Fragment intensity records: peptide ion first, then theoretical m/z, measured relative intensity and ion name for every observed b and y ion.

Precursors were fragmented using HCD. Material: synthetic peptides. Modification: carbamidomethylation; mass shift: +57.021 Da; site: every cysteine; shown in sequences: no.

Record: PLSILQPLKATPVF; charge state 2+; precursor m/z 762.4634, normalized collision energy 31
166.086: I = 10.0 y1
211.144: I = 54.0 b2
265.155: I = 6.0 y2
298.176: I = 73.0 b3
362.207: I = 70.0 y3
411.260: I = 54.0 b4
463.255: I = 11.0 y4
524.344: I = 35.0 b5
531.340: I = 4.0 b10^2+
581.863: I = 8.0 b11^2+
630.390: I = 11.0 b12^2+
652.403: I = 53.0 b6
662.387: I = 14.0 y6
679.924: I = 7.0 b13^2+
749.456: I = 5.0 b7
775.471: I = 4.0 y7
862.540: I = 6.0 b8
872.524: I = 100.0 y8
990.635: I = 3.0 b9
1000.583: I = 15.0 y9
1061.672: I = 10.0 b10
1113.667: I = 22.0 y10
1162.719: I = 54.0 b11
1226.751: I = 6.0 y11
1313.783: I = 23.0 y12
1358.841: I = 3.0 b13
1426.867: I = 3.0 y13

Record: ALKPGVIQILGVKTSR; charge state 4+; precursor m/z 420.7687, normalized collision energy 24
185.128: I = 8.0 b2
246.150: I = 1.0 y4^2+
283.687: I = 3.0 b6^2+
324.195: I = 10.0 y6^2+
334.542: I = 2.0 y9^3+
340.229: I = 2.0 b7^2+
363.199: I = 4.0 y3
372.236: I = 20.0 y10^3+
380.737: I = 21.0 y7^2+
404.258: I = 3.0 b8^2+
437.279: I = 48.0 y8^2+
456.617: I = 17.0 y13^3+
467.298: I = 7.0 b5
491.294: I = 7.0 y4
499.315: I = 74.0 y14^3+
501.309: I = 100.0 y9^2+
537.010: I = 9.0 y15^3+
557.851: I = 33.0 y10^2+
566.366: I = 71.0 b6
590.362: I = 2.0 y5
607.385: I = 1.0 y11^2+
635.896: I = 3.0 y12^2+
647.383: I = 14.0 y6
679.450: I = 7.0 b7
684.422: I = 28.0 y13^2+
760.468: I = 10.0 y7
807.509: I = 2.0 b8
873.552: I = 3.0 y8

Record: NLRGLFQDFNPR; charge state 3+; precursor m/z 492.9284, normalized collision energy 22
175.119: I = 2.0 y1
228.134: I = 4.0 b2
267.145: I = 5.0 y4^2+
272.172: I = 23.0 y2
277.674: I = 4.0 b5^2+
324.659: I = 4.0 y5^2+
351.208: I = 10.0 b6^2+
384.235: I = 4.0 b3
386.215: I = 29.0 y3
388.688: I = 16.0 y6^2+
415.238: I = 20.0 b7^2+
441.257: I = 1.0 b4
462.222: I = 11.0 y7^2+
472.751: I = 23.0 b8^2+
533.283: I = 43.0 y4
546.285: I = 3.0 b9^2+
554.341: I = 45.0 b5
603.307: I = 2.0 b10^2+
625.325: I = 21.0 y10^2+
648.310: I = 100.0 y5
681.867: I = 6.0 y11^2+
701.409: I = 45.0 b6
776.369: I = 27.0 y6
829.468: I = 6.0 b7
923.437: I = 3.0 y7
944.495: I = 9.0 b8

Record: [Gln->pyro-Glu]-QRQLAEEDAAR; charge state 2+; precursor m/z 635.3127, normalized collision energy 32
175.119: I = 49.0 y1
246.156: I = 2.0 y2
268.140: I = 39.0 b2
317.193: I = 100.0 y3
396.199: I = 7.0 b3
432.220: I = 19.0 y4
509.283: I = 6.0 b4
561.263: I = 23.0 y5
580.320: I = 10.0 b5
690.305: I = 21.0 y6
709.363: I = 19.0 b6
761.342: I = 34.0 y7
838.405: I = 12.0 b7
874.427: I = 14.0 y8
953.432: I = 82.0 b8
1002.485: I = 21.0 y9
1024.469: I = 19.0 b9
1095.506: I = 22.0 b10

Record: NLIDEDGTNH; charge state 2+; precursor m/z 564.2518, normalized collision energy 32
156.077: I = 23.0 y1
228.134: I = 76.0 b2
270.120: I = 24.0 y2
341.218: I = 32.0 b3
428.189: I = 36.0 y4
543.216: I = 17.0 y5
672.258: I = 23.0 y6
787.285: I = 100.0 y7
900.369: I = 84.0 y8

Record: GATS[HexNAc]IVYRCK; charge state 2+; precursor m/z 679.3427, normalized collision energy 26
129.066: I = 3.0 b2
147.113: I = 7.0 y1
230.114: I = 12.0 b3
307.143: I = 17.0 y2
463.245: I = 44.0 y3
564.790: I = 6.0 y7^2+
615.313: I = 12.0 y8^2+
626.308: I = 59.0 y4
725.376: I = 100.0 y5
838.460: I = 29.0 y6
1051.542: I = 5.0 b8